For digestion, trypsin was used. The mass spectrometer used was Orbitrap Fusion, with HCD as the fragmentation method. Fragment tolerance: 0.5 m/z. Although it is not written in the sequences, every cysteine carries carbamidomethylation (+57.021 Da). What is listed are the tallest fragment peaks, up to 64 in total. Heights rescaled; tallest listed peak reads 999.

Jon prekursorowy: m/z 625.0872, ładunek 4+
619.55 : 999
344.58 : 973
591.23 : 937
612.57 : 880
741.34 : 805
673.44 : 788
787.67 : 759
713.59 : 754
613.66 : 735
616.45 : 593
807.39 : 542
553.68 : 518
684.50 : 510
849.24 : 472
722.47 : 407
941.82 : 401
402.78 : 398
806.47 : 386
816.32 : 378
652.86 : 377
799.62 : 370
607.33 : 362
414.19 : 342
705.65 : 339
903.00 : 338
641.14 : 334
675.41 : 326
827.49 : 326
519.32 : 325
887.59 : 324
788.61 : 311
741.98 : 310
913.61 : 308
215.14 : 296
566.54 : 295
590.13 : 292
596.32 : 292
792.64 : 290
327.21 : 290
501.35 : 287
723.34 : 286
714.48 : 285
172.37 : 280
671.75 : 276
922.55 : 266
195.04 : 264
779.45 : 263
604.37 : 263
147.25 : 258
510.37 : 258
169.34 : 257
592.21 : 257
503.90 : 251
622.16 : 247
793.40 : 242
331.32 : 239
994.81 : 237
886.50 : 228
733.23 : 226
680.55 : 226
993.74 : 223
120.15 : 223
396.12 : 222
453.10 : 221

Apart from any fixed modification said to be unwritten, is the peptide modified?
No, nothing to report.

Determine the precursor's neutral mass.
It is 2496.320 Da, since (m/z − 1.00728) × 4 gives that value.

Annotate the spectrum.
147.25 y1
331.32 y3
501.35 y5
673.44 y7
612.57 y12²⁺
641.14 y13²⁺
684.50 y14²⁺
741.34 y15²⁺
806.47 y16²⁺
591.23 b6
886.50 b9
592.21 b6 M+1

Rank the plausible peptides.
AGHPDLPVVMISGHGNIETAVAAIK (0.99)